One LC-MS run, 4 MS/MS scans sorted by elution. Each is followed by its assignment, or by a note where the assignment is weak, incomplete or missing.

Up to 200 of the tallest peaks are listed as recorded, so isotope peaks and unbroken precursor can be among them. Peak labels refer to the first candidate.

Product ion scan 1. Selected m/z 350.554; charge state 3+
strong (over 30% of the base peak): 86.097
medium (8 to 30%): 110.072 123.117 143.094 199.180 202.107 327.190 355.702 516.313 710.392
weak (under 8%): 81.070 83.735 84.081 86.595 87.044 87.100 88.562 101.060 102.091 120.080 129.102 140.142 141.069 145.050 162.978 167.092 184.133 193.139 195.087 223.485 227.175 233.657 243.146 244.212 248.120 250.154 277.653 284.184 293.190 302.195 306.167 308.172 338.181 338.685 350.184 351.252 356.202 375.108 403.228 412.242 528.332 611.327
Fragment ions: 86.097 [immonium L/I], 87.100 [immonium L/I isotope], 110.072 [immonium H], 167.092 [int. GH-CO], 195.087 [int. GH], 199.180 [a2], 227.175 [b2], 308.172 [int. IGH], 327.190 [y5++], 355.702 [y6++], 356.202 [y6++ isotope], 403.228 [y3], 412.242 [y7++], 516.313 [y4], 710.392 [y6]
Sequences that fit:
  LLIGHLERV: 0.95

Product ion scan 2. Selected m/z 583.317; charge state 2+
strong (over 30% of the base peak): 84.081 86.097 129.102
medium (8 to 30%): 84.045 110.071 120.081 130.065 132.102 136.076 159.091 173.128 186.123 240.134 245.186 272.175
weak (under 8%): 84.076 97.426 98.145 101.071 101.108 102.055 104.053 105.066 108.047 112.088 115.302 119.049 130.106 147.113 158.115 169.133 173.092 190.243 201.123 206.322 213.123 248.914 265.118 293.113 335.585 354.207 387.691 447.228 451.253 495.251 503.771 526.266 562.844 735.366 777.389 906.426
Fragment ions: no assignments
Sequences that fit: unknown

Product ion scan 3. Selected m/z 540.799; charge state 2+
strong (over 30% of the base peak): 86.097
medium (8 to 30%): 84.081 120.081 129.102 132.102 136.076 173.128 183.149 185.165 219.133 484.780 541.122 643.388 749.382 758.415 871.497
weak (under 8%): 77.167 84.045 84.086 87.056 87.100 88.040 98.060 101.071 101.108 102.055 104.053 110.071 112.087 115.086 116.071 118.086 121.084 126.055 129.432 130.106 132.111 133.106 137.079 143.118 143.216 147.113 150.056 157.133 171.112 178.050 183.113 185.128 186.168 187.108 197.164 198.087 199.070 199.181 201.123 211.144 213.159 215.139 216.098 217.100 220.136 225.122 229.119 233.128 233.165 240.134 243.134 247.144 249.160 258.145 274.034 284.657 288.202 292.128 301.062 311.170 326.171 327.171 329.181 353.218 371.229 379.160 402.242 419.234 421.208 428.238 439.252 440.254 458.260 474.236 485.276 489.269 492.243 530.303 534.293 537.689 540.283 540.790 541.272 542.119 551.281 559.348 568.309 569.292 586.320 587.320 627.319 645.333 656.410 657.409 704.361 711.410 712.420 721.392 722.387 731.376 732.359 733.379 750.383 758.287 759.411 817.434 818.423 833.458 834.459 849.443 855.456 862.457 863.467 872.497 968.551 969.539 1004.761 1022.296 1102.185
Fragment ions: 84.045 [immonium E-H2O], 84.081 [immonium K-NH3], 86.097 [immonium L/I], 87.100 [immonium L/I isotope], 101.071 [immonium Q], 101.108 [a1], 102.055 [immonium E], 132.102 [y1], 133.106 [y1 isotope], 136.076 [immonium Y], 137.079 [immonium Y isotope], 198.087 [int. SQ-H2O], 201.123 [y2-H2O], 215.139 [int. EL-CO], 216.098 [int. SQ], 217.100 [int. SQ isotope], 219.133 [y2], 220.136 [y2 isotope], 225.122 [int. EL-H2O], 240.134 [b2-H2O], 243.134 [int. EL], 258.145 [b2], 284.657 [b5-H2O++], 292.128 [int. QY], 311.170 [int. LSQ-H2O], 329.181 [int. LSQ], 353.218 [b3-H2O], 371.229 [b3], 379.160 [int. SQY], 458.260 [b4], 492.243 [int. LSQY], 568.309 [b5-H2O], 569.292 [b5-NH3], 586.320 [b5], 587.320 [b5 isotope], 721.392 [a6], 731.376 [b6-H2O], 732.359 [b6-NH3], 749.382 [b6], 750.383 [b6 isotope]
Sequences that fit:
  KELSQYISL: 0.98

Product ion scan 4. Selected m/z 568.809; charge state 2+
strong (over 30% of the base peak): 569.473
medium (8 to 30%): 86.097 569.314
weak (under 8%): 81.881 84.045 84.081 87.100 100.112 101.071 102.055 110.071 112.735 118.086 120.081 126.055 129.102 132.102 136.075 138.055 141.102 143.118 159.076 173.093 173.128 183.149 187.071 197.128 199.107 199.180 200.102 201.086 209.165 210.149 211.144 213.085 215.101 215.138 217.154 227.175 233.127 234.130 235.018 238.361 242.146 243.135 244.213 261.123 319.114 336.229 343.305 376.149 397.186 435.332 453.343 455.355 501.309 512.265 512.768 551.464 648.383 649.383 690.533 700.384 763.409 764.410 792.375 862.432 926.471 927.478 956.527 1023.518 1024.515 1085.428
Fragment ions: 86.097 [immonium L/I], 87.100 [immonium L/I isotope], 120.081 [immonium F], 132.102 [y1], 136.075 [immonium Y], 183.149 [a2], 211.144 [b2], 233.127 [int. PY-CO], 234.130 [int. PY-CO isotope], 261.123 [int. PY], 376.149 [int. PYD], 501.309 [y4], 512.265 [y8++], 512.768 [y8++ isotope], 648.383 [y5], 649.383 [y5 isotope], 763.409 [y6], 764.410 [y6 isotope], 926.471 [y7], 927.478 [y7 isotope], 1023.518 [y8], 1024.515 [y8 isotope]
Sequences that fit:
  IPYDFNRVI: 0.98

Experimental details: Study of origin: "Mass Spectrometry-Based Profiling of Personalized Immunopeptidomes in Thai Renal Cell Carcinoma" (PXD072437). The sample is from Homo sapiens. Experimental condition: material: kidney tumour tissue; clinical group: renal cell carcinoma; extract: HLA class I immunopeptides (W6/32 immunoprecipitation); fraction: 5. Enzyme: none (no digestion step). The spectra were recorded on Q Exactive HF.